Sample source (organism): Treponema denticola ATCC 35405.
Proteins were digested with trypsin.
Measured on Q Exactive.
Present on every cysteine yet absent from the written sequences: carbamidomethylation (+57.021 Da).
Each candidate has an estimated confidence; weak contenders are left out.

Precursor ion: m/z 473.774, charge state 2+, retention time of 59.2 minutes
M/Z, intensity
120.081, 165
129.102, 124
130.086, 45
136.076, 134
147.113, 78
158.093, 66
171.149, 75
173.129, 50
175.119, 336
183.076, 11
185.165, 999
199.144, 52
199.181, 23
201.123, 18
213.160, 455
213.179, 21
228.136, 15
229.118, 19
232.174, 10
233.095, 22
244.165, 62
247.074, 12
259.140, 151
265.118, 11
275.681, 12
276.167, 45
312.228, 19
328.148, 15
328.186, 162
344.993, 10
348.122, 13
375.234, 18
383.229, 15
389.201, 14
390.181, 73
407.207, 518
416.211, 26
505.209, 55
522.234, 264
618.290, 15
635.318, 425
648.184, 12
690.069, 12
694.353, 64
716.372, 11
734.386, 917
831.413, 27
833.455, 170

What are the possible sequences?
IVVLDMTR [0.99]

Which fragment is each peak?
185.165 [a2]; 734.386 [y6]; 407.207 [y3]; 213.160 [b2]; 635.318 [y5]; 175.119 [y1]; 522.234 [y4]; 833.455 [y7]; 328.186 [int VLD]; 259.140 [y2-17]; 171.149 [int VV-28]; 390.181 [y3-17]; 158.093 [y1-17]; 505.209 [y4-17]; 199.144 [int VV]; 276.167 [y2]; 233.095 [int MT]; 229.118 [int LD]; 312.228 [b3]; 201.123 [int LD-28]; 618.290 [y5-17]; 348.122 [int DMT]; 247.074 [int DM]; 716.372 [y6-18]